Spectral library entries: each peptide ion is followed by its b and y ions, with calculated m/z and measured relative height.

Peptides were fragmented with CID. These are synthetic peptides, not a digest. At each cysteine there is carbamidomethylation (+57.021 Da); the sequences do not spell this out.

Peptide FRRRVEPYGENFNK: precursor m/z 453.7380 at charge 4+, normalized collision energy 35
147.11: 20 (y1+)
206.13: 10 (b4+++)
230.64: 10 (b3++)
239.15: 30 (b5+++)
261.16: 60 (y2+)
282.17: 430 (b6+++)
308.69: 20 (b4++)
314.52: 110 (b7+++)
358.23: 50 (b5++)
368.87: 330 (b8+++)
387.88: 320 (b9+++)
408.22: 110 (y3+)
422.75: 340 (b6++)
430.89: 1000 (b10+++)
436.20: 120 (y7++)
468.91: 200 (b11+++)
471.28: 40 (b7++)
484.73: 190 (y8++)
503.59: 20 (y12+++)
517.93: 140 (b12+++)
522.27: 250 (y4+)
552.81: 190 (b8++)
581.32: 150 (b9++)
598.78: 30 (y10++)
616.38: 20 (b4+)
645.84: 240 (b10++)
651.31: 50 (y5+)
702.86: 300 (b11++)
708.33: 140 (y6+)
776.39: 60 (b12++)
968.45: 50 (y8+)

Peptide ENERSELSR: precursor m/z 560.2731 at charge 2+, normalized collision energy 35
175.12: 80 (y1+)
244.09: 60 (b2+)
262.15: 150 (y2+)
373.14: 60 (b3+)
374.21: 490 (y6++)
375.24: 390 (y3+)
429.70: 40 (b7++)
438.73: 70 (y7++)
473.22: 20 (b8++)
495.75: 1000 (y8++)
504.28: 110 (y4+)
529.24: 120 (b4+)
591.31: 210 (y5+)
616.27: 40 (b5+)
745.31: 230 (b6+)
747.41: 30 (y6+)
858.40: 90 (b7+)
945.43: 150 (b8+)

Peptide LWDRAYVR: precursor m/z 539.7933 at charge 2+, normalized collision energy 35
175.12: 280 (y1+)
254.65: 20 (y4++)
274.19: 60 (y2+)
286.15: 10 (b4++)
300.17: 80 (b2+)
332.70: 1000 (y5++)
390.21: 80 (y6++)
403.20: 30 (b6++)
415.20: 30 (b3+)
437.25: 90 (y3+)
452.74: 30 (b7++)
483.25: 110 (y7++)
508.29: 370 (y4+)
571.30: 80 (b4+)
642.34: 40 (b5+)
664.39: 20 (y5+)
779.42: 30 (y6+)
805.40: 150 (b6+)
904.47: 400 (b7+)

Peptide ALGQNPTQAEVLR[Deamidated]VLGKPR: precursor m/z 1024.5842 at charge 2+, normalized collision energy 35
370.21: 40 (b4+)
400.27: 140 (y3+)
457.29: 480 (y4+)
484.25: 190 (b5+)
519.84: 20 (y9++)
570.37: 680 (y5+)
581.30: 10 (b6+)
619.88: 70 (y11++)
669.44: 1000 (y6+)
682.35: 60 (b7+)
683.91: 30 (y12++)
734.44: 50 (y13++)
782.96: 590 (y14++)
796.44: 20 (b15++)
810.41: 250 (b8+)
824.95: 20 (b16++)
826.53: 340 (y7+)
839.98: 310 (y15++)
881.45: 230 (b9+)
889.00: 170 (b17++)
904.01: 130 (y16++)
932.52: 520 (y17++)
937.53: 70 (b18++)
939.61: 630 (y8+)
989.07: 200 (y18++)
1010.49: 170 (b10+)
1038.68: 250 (y9+)
1109.56: 260 (b11+)
1167.72: 320 (y10+)
1222.64: 450 (b12+)
1238.76: 400 (y11+)
1366.82: 90 (y12+)
1379.73: 80 (b13+)
1467.86: 60 (y13+)
1478.80: 120 (b14+)
1564.92: 500 (y14+)
1591.88: 140 (b15+)
1648.90: 90 (b16+)
1678.96: 70 (y15+)
1777.00: 150 (b17+)
1874.05: 40 (b18+)

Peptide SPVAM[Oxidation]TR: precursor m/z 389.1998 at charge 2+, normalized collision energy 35
175.12: 250 (y1+)
185.09: 250 (b2+)
276.17: 110 (y2+)
284.16: 270 (b3+)
297.16: 360 (y5++)
345.68: 930 (y6++)
355.20: 100 (b4+)
423.20: 260 (y3+)
494.24: 1000 (y4+)
502.23: 40 (b5+)
593.31: 750 (y5+)
603.28: 20 (b6+)
690.36: 10 (y6+)